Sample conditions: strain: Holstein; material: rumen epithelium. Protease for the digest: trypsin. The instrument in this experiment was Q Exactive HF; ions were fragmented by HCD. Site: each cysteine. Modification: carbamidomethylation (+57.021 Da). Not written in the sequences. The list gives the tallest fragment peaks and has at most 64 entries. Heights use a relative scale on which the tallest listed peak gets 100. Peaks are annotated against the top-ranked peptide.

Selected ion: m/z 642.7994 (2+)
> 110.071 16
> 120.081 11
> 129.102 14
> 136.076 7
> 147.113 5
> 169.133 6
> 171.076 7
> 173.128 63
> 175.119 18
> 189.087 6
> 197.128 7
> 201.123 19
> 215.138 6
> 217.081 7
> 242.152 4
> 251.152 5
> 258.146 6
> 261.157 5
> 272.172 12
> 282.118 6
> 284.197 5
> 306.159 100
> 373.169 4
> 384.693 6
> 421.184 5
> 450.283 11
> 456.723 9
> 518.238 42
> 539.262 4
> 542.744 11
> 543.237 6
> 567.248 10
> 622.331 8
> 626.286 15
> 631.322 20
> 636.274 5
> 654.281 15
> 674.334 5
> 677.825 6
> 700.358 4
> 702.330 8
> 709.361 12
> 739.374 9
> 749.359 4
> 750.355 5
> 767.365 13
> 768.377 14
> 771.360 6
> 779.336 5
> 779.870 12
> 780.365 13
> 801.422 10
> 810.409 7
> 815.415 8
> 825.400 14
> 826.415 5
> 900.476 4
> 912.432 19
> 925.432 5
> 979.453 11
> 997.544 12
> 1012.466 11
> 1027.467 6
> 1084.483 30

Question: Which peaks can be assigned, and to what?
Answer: {"imm. H": 110.071, "a2": 173.128, "y1": 175.119, "b2": 201.123, "internal HL": 251.152, "b3": 258.146, "internal SGH": 282.118, "y2": 306.159, "b4": 373.169, "y6^2": 384.693, "y3": 421.184, "y8^2": 456.723, "y4": 518.238, "y10^2": 542.744, "a7": 626.286, "y5": 631.322, "b7-H2O": 636.274, "b7": 654.281, "a8": 739.374, "b8-H2O": 749.359, "b8": 767.365, "y6": 768.377, "y7": 825.400, "y8": 912.432, "b10": 979.453, "y9": 1027.467, "y10": 1084.483}

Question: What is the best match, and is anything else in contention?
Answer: SLGDSGHLPDMR
Estimated confidence: almost certain
Other possibilities: none

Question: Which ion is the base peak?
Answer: m/z 306.159, ion y2, the last 2 residues (MR), charge 1+.